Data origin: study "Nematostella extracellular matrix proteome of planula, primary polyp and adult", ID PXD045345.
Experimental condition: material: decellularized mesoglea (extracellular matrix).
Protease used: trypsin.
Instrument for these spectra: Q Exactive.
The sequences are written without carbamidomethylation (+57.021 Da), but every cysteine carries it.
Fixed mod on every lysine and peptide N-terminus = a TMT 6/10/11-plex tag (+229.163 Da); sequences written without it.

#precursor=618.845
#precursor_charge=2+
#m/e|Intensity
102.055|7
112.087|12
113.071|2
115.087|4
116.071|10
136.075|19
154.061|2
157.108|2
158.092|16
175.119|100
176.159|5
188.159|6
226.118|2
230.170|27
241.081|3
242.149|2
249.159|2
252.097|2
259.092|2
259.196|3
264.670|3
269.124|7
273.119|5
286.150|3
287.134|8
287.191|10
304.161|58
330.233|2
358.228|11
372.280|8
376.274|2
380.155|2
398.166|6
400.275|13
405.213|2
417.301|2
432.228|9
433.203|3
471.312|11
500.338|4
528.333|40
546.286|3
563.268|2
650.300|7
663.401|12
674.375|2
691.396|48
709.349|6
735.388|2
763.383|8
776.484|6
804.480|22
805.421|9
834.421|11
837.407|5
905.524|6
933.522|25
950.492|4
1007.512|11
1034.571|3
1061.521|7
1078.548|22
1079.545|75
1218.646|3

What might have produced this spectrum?
GLQYIEER [confident, 99%]

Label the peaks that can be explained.
102.055: imm. E | 112.087: imm. R-NH3 | 136.075: imm. Y | 157.108: y1-H2O+ | 158.092: y1-NH3+ | 175.119: y1+ | 230.170: whole tag | 241.081: internal EE-H2O | 242.149: internal LQ | 259.092: internal EE | 259.196: a1+ | 286.150: y2-H2O+ | 287.134: y2-NH3+ | 287.191: b1+ | 304.161: y2+ | 372.280: a2+ | 400.275: b2+ | 405.213: internal LQY | 433.203: y3+ | 500.338: a3+ | 528.333: b3+ | 546.286: y4+ | 663.401: a4+ | 674.375: b4-NH3+ | 691.396: b4+ | 709.349: y5+ | 776.484: a5+ | 804.480: b5+ | 837.407: y6+ | 905.524: a6+ | 933.522: b6+ | 950.492: y7+

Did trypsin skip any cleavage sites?
No missed sites.